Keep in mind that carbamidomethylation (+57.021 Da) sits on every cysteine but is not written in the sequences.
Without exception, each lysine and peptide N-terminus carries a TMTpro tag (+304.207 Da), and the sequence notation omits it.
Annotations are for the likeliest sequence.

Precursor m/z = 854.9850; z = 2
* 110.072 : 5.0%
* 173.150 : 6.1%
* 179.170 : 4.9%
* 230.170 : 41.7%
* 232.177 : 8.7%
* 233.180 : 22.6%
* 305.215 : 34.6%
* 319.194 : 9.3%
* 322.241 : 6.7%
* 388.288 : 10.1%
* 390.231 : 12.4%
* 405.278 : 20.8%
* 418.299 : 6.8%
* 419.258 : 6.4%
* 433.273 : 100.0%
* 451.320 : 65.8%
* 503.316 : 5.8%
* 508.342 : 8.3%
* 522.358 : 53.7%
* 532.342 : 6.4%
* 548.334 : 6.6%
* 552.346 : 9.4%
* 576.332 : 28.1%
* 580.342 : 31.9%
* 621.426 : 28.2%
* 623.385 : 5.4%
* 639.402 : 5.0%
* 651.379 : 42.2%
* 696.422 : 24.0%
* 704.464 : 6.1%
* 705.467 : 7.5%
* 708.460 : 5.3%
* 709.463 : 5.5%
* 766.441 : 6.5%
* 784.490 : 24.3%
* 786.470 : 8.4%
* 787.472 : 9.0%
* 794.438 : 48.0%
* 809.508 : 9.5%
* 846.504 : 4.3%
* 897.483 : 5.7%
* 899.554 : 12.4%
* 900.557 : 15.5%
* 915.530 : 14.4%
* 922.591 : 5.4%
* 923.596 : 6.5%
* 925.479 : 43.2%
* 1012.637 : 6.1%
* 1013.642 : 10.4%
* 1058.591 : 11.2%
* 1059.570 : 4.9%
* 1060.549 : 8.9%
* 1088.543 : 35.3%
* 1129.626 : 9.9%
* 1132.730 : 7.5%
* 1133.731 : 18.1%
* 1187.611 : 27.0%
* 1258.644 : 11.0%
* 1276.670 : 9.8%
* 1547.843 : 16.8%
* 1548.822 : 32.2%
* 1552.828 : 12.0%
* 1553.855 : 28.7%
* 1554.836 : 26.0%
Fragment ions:
305.215 → cleaved tag
405.278 → a1
433.273 → b1
451.320 → y1
522.358 → y2
552.346 → a2
580.342 → b2
621.426 → y3
623.385 → a3
651.379 → b3
766.441 → a4
784.490 → y4
794.438 → b4
897.483 → a5
915.530 → y5
925.479 → b5
1058.591 → y6
1060.549 → a6
1088.543 → b6
1129.626 → y7
1187.611 → b7
1258.644 → b8
Putative peptide: QFAE[Methyl]MYVAK
Confidence: strong, 90%
Molecular formula: C67[13C]14H127N13[15N]4O20S
Bonds covered: 8 of 8
Protein: Elongation factor 2 (EEF2, P13639)
Location: 227-235
Organism: Homo sapiens
Precursor neutral mass: 1707.955 Da
Order not shown by the fragments: none

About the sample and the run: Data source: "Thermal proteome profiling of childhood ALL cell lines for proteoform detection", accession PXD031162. This sample is of Homo sapiens origin. Sample conditions: material: cells; health: childhood B cell precursor acute lymphoblastic leukemia; extract: soluble protein after heat treatment; fraction: 57. Peptides were produced with trypsin as the protease. Which instrument and fragmentation? Q Exactive HF and HCD.